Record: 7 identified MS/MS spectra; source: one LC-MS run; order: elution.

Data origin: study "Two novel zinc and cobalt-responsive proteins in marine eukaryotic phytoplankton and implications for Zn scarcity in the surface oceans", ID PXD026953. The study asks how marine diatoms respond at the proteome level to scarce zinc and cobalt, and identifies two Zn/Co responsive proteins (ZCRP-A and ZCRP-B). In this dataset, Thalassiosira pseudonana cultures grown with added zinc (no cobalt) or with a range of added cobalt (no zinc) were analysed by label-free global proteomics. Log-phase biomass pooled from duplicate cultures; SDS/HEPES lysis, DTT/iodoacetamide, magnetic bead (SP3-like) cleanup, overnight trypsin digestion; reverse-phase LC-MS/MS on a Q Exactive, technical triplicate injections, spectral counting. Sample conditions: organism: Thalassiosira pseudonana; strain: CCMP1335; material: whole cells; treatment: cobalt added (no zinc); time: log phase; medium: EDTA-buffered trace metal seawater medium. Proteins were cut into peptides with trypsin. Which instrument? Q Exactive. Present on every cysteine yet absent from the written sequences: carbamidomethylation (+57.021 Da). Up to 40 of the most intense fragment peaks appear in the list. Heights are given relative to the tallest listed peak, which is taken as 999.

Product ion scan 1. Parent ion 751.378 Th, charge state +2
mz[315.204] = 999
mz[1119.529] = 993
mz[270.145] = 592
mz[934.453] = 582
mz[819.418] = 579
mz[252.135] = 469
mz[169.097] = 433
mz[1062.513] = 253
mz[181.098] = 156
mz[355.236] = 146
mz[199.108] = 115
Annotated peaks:
169.097,b2
181.098,internal PT-H2O
199.108,internal PT
252.135,b3-H2O
270.145,b3
315.204,y3
819.418,y9
934.453,y10
1062.513,y12
1119.529,y13
Best candidate: APTLGGAN[Deamidated]GGSTTTPAK - 0.90
Modifications: deamidation on N8
Chemical formula: C62H104N18O25
Calculated mass: 1500.7420 Da
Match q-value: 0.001

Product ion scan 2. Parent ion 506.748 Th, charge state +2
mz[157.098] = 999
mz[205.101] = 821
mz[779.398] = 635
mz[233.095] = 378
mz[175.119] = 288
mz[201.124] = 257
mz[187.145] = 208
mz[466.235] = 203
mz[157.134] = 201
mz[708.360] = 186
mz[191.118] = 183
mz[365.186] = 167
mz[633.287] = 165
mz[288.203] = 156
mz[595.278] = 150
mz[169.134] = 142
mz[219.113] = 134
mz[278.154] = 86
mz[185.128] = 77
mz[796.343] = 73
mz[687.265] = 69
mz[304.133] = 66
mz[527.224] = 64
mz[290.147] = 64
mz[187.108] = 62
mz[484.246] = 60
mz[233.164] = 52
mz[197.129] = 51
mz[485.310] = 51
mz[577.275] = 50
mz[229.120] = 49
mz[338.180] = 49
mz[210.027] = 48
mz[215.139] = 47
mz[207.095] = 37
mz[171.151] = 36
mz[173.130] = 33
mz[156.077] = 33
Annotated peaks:
157.134,internal AI-CO
185.128,internal AI
205.101,a2
233.095,b2
278.154,y2
304.133,b3
365.186,y3
466.235,y4
595.278,y5
708.360,y6
779.398,y7
Best candidate: TMAIETSMK as its M+1 isotope - 0.99
Modifications: none
Chemical formula: C41H74N10O15S2
Calculated mass: 1010.4777 Da
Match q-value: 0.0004

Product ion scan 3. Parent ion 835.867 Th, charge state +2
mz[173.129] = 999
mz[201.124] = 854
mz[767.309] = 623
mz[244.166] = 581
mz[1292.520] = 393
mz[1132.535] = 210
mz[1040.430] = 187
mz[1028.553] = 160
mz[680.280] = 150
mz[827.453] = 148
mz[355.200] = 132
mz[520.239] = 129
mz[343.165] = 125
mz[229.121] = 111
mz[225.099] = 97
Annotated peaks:
173.129,a2
201.124,b2
229.121,internal ID
244.166,y2
343.165,internal IDN
355.200,y3-H2O
520.239,y4
680.280,y5
767.309,y6
1040.430,y8
Best candidate: SLIDNSCISCM[Oxidation]EPK as its M+1 isotope - 0.90
Modifications: oxidation on M11
Chemical formula: C66H112N18O26S3
Calculated mass: 1668.7157 Da
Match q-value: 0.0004

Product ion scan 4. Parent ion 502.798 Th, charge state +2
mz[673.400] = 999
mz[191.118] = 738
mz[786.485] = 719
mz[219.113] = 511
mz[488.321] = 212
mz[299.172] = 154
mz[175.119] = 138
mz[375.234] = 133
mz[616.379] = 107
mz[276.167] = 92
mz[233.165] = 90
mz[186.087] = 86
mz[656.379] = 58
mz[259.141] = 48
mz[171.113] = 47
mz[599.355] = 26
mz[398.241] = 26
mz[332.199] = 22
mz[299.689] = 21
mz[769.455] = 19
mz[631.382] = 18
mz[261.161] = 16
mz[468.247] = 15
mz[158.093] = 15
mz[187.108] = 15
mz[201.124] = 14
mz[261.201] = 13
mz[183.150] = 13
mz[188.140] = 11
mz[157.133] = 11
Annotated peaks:
158.093,y1-NH3
171.113,internal LG
175.119,y1
186.087,internal GQ
191.118,a2
201.124,internal VT
219.113,b2
233.165,internal FL-CO
259.141,y2-NH3
261.161,internal FL
276.167,y2
299.172,internal LGQ
299.689,y5-H2O++
332.199,b3
375.234,y3
398.241,internal GQIV
488.321,y4
599.355,y5-NH3
616.379,y5
656.379,y6-NH3
673.400,y6
769.455,y7-NH3
786.485,y7
Best candidate: AFLGQIVTR - 0.99
Modifications: none
Chemical formula: C46H77N13O12
Calculated mass: 1003.5815 Da
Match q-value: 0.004

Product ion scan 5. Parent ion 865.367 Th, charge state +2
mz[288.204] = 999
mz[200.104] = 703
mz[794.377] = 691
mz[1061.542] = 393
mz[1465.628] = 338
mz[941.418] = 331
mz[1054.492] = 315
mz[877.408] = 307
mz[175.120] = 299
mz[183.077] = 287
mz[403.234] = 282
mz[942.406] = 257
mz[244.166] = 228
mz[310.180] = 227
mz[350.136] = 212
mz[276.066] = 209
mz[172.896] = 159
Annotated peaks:
175.120,y1
183.077,b2-NH3
200.104,b2
276.066,internal CD
288.204,y2
403.234,y3
794.377,y6
877.408,y7-CH4SO
1054.492,y8
1465.628,y12-CH4SO
Best candidate: AQCDEALM[Oxidation]EFDDLR as its M+1 isotope - 0.99
Modifications: oxidation on M8
Chemical formula: C70H109N19O28S2
Calculated mass: 1727.7131 Da
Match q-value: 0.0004

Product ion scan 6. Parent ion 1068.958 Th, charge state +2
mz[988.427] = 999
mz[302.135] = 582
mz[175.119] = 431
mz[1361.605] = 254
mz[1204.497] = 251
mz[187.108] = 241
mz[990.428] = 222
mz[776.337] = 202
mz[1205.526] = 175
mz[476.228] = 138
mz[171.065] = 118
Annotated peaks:
175.119,y1
187.108,b2
302.135,b3
476.228,y3
988.427,y7
1204.497,y9
Best candidate: SVDVCNTGVTDPDNWWDR as its M+1 isotope - 0.90
Modifications: only the fixed ones
Chemical formula: C90H130N26O33S
Calculated mass: 2134.9014 Da
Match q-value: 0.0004

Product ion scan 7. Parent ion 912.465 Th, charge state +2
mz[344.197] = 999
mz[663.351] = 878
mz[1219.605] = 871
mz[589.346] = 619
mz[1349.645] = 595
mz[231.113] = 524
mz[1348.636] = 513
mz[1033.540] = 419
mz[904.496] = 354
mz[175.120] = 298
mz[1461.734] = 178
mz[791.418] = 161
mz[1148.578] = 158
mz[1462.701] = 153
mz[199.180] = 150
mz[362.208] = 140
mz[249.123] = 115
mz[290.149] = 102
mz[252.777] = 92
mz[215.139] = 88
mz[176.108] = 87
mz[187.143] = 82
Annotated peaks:
175.120,y1
215.139,internal TL
231.113,b2-H2O
249.123,b2
290.149,y2
344.197,b3-H2O
362.208,b3
663.351,y5
791.418,y6
904.496,y7
1033.540,y8
1219.605,y10
1461.734,y12
Best candidate: FTLIEGEELQPYLDR as its M+1 isotope - 0.99
Modifications: none
Chemical formula: C83H127N19O27
Calculated mass: 1821.9149 Da
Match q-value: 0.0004